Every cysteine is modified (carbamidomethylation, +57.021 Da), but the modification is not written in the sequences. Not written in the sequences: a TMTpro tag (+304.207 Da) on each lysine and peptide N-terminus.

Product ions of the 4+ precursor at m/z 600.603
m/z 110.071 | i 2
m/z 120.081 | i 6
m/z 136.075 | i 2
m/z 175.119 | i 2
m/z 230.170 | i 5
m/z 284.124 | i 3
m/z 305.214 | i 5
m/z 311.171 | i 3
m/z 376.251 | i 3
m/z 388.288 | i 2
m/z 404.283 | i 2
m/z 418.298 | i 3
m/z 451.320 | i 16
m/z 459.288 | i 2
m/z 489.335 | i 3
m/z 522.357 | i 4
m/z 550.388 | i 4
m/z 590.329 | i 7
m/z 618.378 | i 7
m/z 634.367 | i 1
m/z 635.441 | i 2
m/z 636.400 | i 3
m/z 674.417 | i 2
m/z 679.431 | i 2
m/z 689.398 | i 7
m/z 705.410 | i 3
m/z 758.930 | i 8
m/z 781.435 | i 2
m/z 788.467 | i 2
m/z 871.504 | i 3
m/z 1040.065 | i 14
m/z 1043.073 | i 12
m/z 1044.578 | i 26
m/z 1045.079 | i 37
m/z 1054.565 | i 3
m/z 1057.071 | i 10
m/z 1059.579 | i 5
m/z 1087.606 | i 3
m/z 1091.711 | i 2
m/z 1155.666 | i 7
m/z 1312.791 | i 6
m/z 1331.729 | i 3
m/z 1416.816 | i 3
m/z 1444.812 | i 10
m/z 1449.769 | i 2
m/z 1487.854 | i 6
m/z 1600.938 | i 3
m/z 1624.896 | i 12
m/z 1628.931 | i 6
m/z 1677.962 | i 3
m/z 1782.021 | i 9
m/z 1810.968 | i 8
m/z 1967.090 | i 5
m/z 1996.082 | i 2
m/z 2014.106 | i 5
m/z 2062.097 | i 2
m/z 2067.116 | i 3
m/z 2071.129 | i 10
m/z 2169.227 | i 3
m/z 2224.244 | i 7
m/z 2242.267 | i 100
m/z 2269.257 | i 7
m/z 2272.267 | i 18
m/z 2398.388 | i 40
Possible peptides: unidentified
Neutral mass: 2398.383 Da

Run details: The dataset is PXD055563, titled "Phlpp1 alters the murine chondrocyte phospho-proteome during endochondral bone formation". The sample material stems from Mus musculus. Experimental condition: material: chondrocytes; extract: total protein (unenriched); fraction: 06. Digestion protease: trypsin. The peptides were measured on Orbitrap Fusion Lumos.